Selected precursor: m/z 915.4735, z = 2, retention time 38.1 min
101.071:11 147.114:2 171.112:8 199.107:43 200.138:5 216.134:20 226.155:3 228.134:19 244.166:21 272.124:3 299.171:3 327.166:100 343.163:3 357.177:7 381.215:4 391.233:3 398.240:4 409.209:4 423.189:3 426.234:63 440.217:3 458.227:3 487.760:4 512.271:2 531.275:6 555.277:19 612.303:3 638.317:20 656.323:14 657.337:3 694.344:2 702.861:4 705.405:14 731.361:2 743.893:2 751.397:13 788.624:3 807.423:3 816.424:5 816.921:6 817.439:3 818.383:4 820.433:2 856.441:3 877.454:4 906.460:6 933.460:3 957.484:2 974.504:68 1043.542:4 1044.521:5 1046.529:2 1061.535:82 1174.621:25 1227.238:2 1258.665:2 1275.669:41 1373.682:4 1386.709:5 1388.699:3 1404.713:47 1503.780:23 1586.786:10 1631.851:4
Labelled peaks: y1 147.114 | y2 244.166 | y3 391.233 | y6 705.405 | y7 820.433 | y8 877.454 | y9 974.504 | y9 2+ 487.760 | y10 1061.535 | y10 2+ 531.275 | y11 1174.621 | y12 1275.669 | y13 1404.713 | y13 2+ 702.861 | y14 1503.780 | y15 1631.851 | y15 2+ 816.424 | b2 199.107 | b3 327.166 | b4 426.234 | b5 555.277 | b6 656.323 | b8 856.441 | b15 1586.786 | y2-H2O 226.155 | y9-NH3 957.484 | y10-NH3 1044.521 | y13-H2O 1386.709 | y13-NH3 2+ 694.344 | y15-H2O 2+ 807.423 | b4-NH3 409.209 | b6-H2O 638.317 | b7-H2O 751.397 | a2 171.112 | a3 299.171 | a4 398.240 | parent-H2O 2+ 906.460 | int. VQ-CO 200.138 | int. VQ 228.134 | int. QVE 357.177 | int. QVET 458.227 | Imm-Q 101.071 | y15 2+ 13C 816.921
Interpretation: (ac)-GVQVETISPGDGRTFPK (99%)
Formula: C80H128N22O27; Calculated monoisotopic mass: 1828.9319 Da; Matched intensity: 90%; Cleavages seen: 13 of 16; From protein: Peptidyl-prolyl cis-trans isomerase FKBP1A (FKBP1A, P62942); Position in protein: 2-18; Precursor neutral mass: 1828.932 Da; Stretches of unproven order: G1-V2, G12-T14

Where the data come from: This one is from Homo sapiens. Digest: trypsin. Peptide fragmentation: HCD.